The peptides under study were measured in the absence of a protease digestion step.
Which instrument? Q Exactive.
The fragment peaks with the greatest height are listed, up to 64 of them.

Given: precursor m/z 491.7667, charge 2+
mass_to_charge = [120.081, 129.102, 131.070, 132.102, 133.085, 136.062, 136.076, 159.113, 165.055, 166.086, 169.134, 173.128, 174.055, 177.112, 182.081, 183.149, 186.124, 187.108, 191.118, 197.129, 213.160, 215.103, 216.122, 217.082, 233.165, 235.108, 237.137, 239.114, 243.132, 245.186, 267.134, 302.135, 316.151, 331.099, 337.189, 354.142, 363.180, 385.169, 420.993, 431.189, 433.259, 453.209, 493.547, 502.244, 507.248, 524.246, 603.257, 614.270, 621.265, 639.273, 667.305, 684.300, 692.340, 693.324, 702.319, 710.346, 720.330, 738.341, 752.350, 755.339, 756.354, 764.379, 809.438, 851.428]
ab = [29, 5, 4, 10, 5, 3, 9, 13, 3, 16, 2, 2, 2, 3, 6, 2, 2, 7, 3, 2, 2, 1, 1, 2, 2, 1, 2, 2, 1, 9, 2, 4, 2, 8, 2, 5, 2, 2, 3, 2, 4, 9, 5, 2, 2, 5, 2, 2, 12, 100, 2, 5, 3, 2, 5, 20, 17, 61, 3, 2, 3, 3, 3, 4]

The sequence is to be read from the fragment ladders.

Taking the precursor at m/z 491.7667 with its charge of 2+, we get a neutral mass of 981.519 Da.

b series, read from the N-terminus, beginning at a proton (1.007):
b2 239.114: +238.107 = possibly H + T
b3 354.142: +115.028 = D
b4 453.209: +99.067 = V
b5 524.246: +71.037 = A
b6 639.273: +115.027 = D
b7 738.341: +99.068 = V
b8 851.428: +113.087 = L/I
The whole peptide (MH+ - H2O) lies 113.09 above the last b ion, matching L/I

These singly charged ions give only part of the sequence: {238.107}DVADVLL. I and L are not distinguished.

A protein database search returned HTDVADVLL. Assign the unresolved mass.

238.107 = HT (calculated 238.107)
Peptide mass: 981.513 Da (calculated).

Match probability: 99%
Ion assignments: 639.273 [b6+]; 738.341 [b7+]; 710.346 [a7+]; 720.330 [b7-H2O+]; 621.265 [b6-H2O+]; 132.102 [y1+]; 453.209 [b4+]; 245.186 [y2+]; 187.108 [int DV-CO]; 524.246 [b5+]; 354.142 [b3+]; 851.428 [b8+]; 217.082 [int TD]; 239.114 [b2+]; 316.151 [int TDV]; 213.160 [int VL]; 215.103 [int DV]